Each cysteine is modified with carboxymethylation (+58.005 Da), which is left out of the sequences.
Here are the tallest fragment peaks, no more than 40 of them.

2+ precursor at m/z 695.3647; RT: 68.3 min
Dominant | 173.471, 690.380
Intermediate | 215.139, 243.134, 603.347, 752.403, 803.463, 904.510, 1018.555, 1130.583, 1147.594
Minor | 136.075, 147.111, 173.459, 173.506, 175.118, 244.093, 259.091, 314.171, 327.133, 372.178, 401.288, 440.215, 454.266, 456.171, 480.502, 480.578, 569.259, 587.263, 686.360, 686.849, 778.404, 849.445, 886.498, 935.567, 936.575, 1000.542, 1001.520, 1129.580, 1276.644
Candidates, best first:
- IEENTLSSDLLR (confidence 99%)
Molecular formula: C58H100N16O23
Theoretical neutral mass: 1388.7147 Da
Precursor error: +0.1 ppm
Matched intensity: 64%
Cleavages seen: 9 of 11
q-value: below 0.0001
Precursor neutral mass: 1388.715 Da
Peak assignments: {"175.118": "y1", "215.139": "a2", "243.134": "b2", "244.093": "int(EN)", "259.091": "int(EE)", "372.178": "b3", "401.288": "y3", "569.259": "b5-H2O", "587.263": "b5", "603.347": "y5", "686.360": "precursor-H2O(2+)", "686.849": "precursor-NH3(2+)", "690.380": "y6", "803.463": "y7", "886.498": "y8-H2O", "904.510": "y8", "1000.542": "y9-H2O", "1001.520": "y9-NH3", "1018.555": "y9", "1129.580": "y10-H2O", "1147.594": "y10", "1276.644": "y11"}

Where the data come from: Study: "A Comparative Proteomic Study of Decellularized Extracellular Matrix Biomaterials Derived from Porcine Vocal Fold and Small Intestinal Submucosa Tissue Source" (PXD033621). Species of origin: Sus scrofa. Conditions of this sample: material: vocal fold; treatment: native (not decellularized). Protein cleavage by trypsin. Spectra were acquired on Orbitrap Fusion.